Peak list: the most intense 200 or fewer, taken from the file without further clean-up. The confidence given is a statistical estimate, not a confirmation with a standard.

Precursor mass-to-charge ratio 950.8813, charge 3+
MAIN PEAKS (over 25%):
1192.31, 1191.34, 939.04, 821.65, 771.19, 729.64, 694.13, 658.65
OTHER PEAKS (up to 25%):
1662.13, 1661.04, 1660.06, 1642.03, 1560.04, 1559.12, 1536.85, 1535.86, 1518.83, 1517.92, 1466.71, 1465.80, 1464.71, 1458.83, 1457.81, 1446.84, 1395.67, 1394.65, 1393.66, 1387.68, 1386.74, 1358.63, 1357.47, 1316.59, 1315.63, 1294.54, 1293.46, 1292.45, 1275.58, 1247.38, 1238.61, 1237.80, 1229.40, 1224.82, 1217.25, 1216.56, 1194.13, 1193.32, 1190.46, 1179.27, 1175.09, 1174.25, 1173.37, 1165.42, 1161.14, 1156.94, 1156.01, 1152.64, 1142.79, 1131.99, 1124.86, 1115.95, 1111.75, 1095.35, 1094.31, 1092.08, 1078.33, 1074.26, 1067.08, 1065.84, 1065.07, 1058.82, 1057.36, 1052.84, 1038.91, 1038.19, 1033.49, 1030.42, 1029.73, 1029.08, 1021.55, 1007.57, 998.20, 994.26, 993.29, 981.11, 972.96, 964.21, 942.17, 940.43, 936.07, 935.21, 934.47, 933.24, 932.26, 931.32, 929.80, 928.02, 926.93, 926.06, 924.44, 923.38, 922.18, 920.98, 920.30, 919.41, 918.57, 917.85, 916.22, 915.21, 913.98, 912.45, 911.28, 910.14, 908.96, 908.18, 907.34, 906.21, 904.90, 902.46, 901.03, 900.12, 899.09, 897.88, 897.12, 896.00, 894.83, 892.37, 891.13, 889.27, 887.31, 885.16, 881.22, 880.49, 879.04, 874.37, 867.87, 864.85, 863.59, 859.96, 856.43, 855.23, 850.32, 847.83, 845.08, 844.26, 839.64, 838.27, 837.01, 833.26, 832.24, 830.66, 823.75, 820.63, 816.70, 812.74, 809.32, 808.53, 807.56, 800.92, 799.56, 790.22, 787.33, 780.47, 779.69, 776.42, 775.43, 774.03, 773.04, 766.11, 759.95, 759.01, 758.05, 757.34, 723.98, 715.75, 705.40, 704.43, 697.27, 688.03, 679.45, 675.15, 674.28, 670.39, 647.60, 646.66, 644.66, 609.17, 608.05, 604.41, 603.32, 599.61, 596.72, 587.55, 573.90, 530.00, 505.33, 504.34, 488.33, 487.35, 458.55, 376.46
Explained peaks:
- b13-H2O++, 821.65
- y9, 1191.34
- b11++, 729.64
- b12-H2O++, 771.19
- y9 isotope, 1192.31
- b10++, 694.13
- b9++ or a2, 658.65
- b13++, 830.66
- b15++, 929.80
- b20++, 1174.25
- b18++, 1074.26
- b8++, 609.17
- b21++, 1238.61
- b12++, 779.69
- y2, 504.34
- y10, 1292.45
- y5, 775.43
- y4, 704.43
- b6++, 530.00
- b19++, 1124.86
- y10 isotope, 1293.46
- y9++, 596.72
- y11, 1393.66
- y11 isotope, 1394.65
- y3, 603.32
- b13, 1660.06
- y16++, 897.12
- y12 isotope, 1465.80
- y12, 1464.71
- y5 isotope, 776.42
- b9, 1315.63
- b13 isotope, 1661.04
- b10, 1386.74
- b11, 1457.81
- y4 isotope, 705.40
- y2 isotope, 505.33
- y13, 1535.86
- b10 isotope, 1387.68
- b11 isotope, 1458.83
- y3 isotope, 604.41
Possible identities:
* (+229.16)-K(+229.16)VASVDSAVAATTPTSMATVQK(+229.16): 99%
Mods: a TMT 6/10/11-plex tag on the N-terminus, a TMT 6/10/11-plex tag on K1 and a TMT 6/10/11-plex tag on K22
Calculated mass: 2849.6141 Da
Matched intensity: 59%
Bonds covered: 13 of 21
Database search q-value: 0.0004
Species: Homo sapiens
Precursor neutral mass: 2849.622 Da
Residues the ladder does not order: K1-D6, S7-A8, P14-T15, S16-M17

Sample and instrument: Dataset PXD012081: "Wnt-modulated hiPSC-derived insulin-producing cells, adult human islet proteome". organism=Homo sapiens. Recorded for this sample: run type: fraction series; material: hiPSC-derived pancreatic endocrine cells and adult pancreatic islets (mixed in TMT pool); extract: basic pH reversed-phase peptide fraction. Enzyme: trypsin. Mass spectrometer Orbitrap Fusion, fragmentation CID. Fragments were measured at unit resolution, so match them within 0.5 m/z.